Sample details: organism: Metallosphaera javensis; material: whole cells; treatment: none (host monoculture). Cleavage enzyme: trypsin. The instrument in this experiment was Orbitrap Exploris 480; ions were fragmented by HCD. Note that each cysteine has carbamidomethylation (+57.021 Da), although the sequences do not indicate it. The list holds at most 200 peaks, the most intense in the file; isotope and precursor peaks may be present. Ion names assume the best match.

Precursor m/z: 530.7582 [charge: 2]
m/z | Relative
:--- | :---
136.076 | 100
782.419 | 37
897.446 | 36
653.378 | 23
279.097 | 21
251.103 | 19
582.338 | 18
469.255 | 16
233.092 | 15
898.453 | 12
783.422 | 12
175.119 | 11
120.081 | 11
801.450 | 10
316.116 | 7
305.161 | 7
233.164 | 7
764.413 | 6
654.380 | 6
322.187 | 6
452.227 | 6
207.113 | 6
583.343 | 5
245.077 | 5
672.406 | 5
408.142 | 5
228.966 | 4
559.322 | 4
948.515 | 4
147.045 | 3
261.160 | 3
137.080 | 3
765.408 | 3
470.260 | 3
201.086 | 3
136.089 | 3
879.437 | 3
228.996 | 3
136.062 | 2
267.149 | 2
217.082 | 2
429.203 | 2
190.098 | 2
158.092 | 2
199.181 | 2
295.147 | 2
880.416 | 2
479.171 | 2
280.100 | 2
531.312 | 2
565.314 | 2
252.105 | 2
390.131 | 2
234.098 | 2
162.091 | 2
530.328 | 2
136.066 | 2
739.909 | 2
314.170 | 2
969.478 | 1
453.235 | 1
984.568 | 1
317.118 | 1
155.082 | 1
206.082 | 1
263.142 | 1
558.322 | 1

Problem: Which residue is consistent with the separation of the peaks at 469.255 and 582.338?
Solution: That is a gap of 113.083, so it matches leucine or isoleucine (L/I) (residue mass 113.084).

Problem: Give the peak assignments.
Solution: 120.081 -> imm(F), 136.076 -> imm(Y), 137.080 -> imm(Y) M+1, 158.092 -> y1-NH3, 175.119 -> y1, 201.086 -> EA internal, 217.082 -> DE-CO internal, 233.164 -> LF-CO internal, 245.077 -> DE internal, 251.103 -> a2, 252.105 -> a2 M+1, 261.160 -> LF internal, 267.149 -> FF-CO internal, 279.097 -> b2, 280.100 -> b2 M+1, 295.147 -> FF internal, 305.161 -> y2-NH3, 314.170 -> EAL internal, 316.116 -> DEA internal, 317.118 -> DEA internal M+1, 322.187 -> y2, 390.131 -> b3-H2O, 408.142 -> b3, 452.227 -> y3-NH3, 469.255 -> y3, 470.260 -> y3 M+1, 565.314 -> y4-NH3, 582.338 -> y4, 583.343 -> y4 M+1, 653.378 -> y5, 654.380 -> y5 M+1, 764.413 -> y6-H2O, 782.419 -> y6, 783.422 -> y6 M+1, 879.437 -> y7-H2O, 880.416 -> y7-NH3, 897.446 -> y7, 898.453 -> y7 M+1

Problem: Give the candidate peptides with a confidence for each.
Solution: YDEALFFR (prob. 0.99)

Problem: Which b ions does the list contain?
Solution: b2 and b3.

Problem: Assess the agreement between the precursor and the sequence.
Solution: Error in ppm: -0.7 (calculated m/z 530.7585).

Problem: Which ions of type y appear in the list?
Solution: y1, y2, y3, y4, y5, y6 and y7.

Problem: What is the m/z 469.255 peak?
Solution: The signal at m/z 469.255 corresponds to y3, namely the last 3 residues (FFR), charge 1+.